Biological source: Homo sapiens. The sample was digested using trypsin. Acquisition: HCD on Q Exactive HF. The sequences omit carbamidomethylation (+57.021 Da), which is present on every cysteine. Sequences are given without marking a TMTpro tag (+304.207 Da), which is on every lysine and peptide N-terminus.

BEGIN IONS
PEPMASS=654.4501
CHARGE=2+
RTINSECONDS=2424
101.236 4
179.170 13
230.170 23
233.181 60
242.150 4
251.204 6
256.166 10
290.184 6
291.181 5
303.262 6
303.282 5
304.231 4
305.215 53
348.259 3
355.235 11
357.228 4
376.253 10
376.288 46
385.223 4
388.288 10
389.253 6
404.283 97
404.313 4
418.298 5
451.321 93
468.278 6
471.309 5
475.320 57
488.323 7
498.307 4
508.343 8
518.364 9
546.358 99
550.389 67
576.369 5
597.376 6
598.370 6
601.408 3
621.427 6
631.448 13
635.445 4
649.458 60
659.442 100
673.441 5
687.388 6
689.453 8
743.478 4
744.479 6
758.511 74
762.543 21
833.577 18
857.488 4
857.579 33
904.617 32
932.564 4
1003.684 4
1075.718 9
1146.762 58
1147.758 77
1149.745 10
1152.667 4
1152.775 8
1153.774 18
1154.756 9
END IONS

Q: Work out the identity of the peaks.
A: 256.166 (int. AAI); 305.215 (tag ion); 355.235 (int. AAIV); 376.288 (a1); 404.283 (b1); 451.321 (y1); 475.320 (b2); 518.364 (a3); 546.358 (b3); 550.389 (y2); 631.448 (y3-H2O); 649.458 (y3); 659.442 (b4); 758.511 (b5); 762.543 (y4); 833.577 (y5); 857.579 (b6); 904.617 (y6)

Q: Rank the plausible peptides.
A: VAAIVVK
Confidence: very strong, 99%
Alternatives: none